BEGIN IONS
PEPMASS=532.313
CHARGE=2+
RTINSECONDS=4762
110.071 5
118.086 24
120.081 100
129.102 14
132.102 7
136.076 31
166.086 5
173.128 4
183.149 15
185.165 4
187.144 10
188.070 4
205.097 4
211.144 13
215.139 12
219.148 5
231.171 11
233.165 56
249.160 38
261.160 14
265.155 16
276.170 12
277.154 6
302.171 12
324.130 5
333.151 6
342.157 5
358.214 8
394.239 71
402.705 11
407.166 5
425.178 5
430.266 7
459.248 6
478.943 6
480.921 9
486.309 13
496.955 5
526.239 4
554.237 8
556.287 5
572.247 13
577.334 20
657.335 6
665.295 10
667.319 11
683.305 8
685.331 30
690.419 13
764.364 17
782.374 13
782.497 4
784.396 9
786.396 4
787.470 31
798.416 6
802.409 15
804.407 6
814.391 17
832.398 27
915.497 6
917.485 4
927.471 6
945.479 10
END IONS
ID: YLPLFKPSV
Match probability: 0.99
Also possible: none close
Modifications: none; Molecular formula: C54H82N10O12; Intensity explained: 42%; Backbone bonds with an ion: 6 of 8; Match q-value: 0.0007; Source protein: Electrogenic aspartate/glutamate antiporter SLC25A13, mitochondrial (SLC25A13, Q9UJS0); Position in protein: 657-665; Species: Homo sapiens; Residues whose order the peaks leave open: Y1-L2, P7-S8
Explained peaks: y1 (118.086) | immonium F (120.081) | immonium Y (136.076) | a2 (249.160) | b2 (277.154) | y3 (302.171) | internal-PLF (358.214) | y7++ (394.239) | y4 (430.266) | internal-PLFK (486.309) | y5 (577.334) | y6 (690.419) | y7 (787.470)
Likely interfering peptide: FLEGHTFLV, charge 2, m/z 531.78; its peaks: y2 (231.171) | b2 (261.160) | b6 (685.331) | y7 (802.409) | b7 (832.398) | y8 (915.497) | b8 (945.479)

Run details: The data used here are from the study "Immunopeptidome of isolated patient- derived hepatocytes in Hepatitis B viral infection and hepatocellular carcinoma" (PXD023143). The sample was taken from Homo sapiens. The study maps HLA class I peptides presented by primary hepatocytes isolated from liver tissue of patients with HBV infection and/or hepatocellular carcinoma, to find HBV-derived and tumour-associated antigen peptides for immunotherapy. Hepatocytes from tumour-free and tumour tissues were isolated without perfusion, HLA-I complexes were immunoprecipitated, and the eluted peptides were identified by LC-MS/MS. The sample: extract: HLA-I bound peptides (immunoprecipitation). The peptides under study were measured in the absence of a protease digestion step. The mass spectrometer used was Orbitrap Fusion Lumos, with HCD as the fragmentation method.